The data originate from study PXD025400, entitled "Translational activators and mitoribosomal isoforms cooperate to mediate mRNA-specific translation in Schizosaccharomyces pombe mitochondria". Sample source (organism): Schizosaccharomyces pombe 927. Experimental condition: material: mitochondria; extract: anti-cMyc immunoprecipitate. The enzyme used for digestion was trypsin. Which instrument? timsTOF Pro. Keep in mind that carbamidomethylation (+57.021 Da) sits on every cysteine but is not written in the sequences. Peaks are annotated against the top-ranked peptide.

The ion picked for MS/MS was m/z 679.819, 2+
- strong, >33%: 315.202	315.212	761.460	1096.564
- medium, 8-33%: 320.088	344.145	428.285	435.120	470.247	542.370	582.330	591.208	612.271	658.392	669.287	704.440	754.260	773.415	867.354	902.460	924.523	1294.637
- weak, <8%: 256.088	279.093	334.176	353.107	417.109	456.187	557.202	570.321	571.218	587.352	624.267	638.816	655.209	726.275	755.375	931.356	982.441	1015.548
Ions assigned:
- 315.202: y3 +PAK
- 428.285: y4 +L
- 704.440: y6 +YL
- 761.460: y7 +G
- 924.523: y8 +Y
- 1096.564: y10 +GD
- 320.088: b3 +DM[Oxidation]G
- 435.120: b4 +D
- 655.209: b6 +YG
- 931.356: b8 +YL
- 417.109: b4-H2O
- 591.208: b6-CH4SO
- 867.354: b8-CH4SO
- 334.176: internal GYL
Hits:
- DM[Oxidation]GDYGYLLPAK | almost certain
Mods: oxidation on M2; Molecular formula: C61H91N13O20S; Calculated mass: 1357.6224 Da; Intensity explained: 55%; Bond coverage: 7 of 11; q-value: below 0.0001; From protein: Inactive metallocarboxypeptidase ecm14 (ecm14, O74818); Organism: Schizosaccharomyces pombe; Measured neutral mass: 1357.623 Da; Residues whose order the peaks leave open: D1-M2, Y7-L8, P10-K12